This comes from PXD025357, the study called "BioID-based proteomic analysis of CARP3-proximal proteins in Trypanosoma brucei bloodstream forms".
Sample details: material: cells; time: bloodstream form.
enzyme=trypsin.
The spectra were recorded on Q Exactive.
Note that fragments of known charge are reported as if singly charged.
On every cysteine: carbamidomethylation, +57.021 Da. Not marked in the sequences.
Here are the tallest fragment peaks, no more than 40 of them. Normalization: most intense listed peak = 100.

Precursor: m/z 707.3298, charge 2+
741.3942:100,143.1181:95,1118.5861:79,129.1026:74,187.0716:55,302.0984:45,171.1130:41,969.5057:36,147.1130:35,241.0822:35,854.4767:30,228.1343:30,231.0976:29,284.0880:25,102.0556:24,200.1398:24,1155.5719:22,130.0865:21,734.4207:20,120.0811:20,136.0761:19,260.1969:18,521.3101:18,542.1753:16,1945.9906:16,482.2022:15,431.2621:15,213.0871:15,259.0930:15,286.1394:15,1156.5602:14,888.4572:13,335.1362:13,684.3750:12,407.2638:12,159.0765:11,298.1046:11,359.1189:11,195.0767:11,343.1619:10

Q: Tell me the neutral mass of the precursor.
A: Neutral mass = 2 × (m/z − 1.00728) = 1412.645 Da.

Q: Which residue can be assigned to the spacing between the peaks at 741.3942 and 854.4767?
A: The residue mass of leucine or isoleucine (L/I) is 113.0841, which matches the gap of 113.0825.

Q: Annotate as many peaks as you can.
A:
- 741.3942: y6+
- 143.1181: internal-LG-CO
- 129.1026: y1-H2O+
- 187.0716: internal-EG
- 302.0984: internal-GED
- 171.1130: internal-LG
- 969.5057: y8+
- 147.1130: y1+
- 241.0822: b2-H2O+
- 854.4767: y7+
- 231.0976: a2+
- 284.0880: internal-GED-H2O
- 102.0556: a1+
- 1155.5719: y10+
- 130.0865: y1-NH3+
- 120.0811: imm F
- 136.0761: imm Y
- 260.1969: y2+
- 521.3101: y4+
- 542.1753: b5-H2O+
- 482.2022: internal-GYNF
- 259.0930: b2+
- 286.1394: internal-DLG
- 335.1362: internal-GYN
- 684.3750: y5+
- 407.2638: y3+
- 159.0765: internal-EG-CO
- 298.1046: b3-H2O+

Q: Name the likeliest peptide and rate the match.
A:
  EEGEDLGYNFIK	almost certain

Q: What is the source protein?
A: Pretranslocation protein, alpha subunit, putative (Tb11.02.4100, Q385E6), residues 466 to 477.

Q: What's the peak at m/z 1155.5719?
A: The signal at m/z 1155.5719 is annotated y10+: the last 10 residues (GEDLGYNFIK), charge 1+.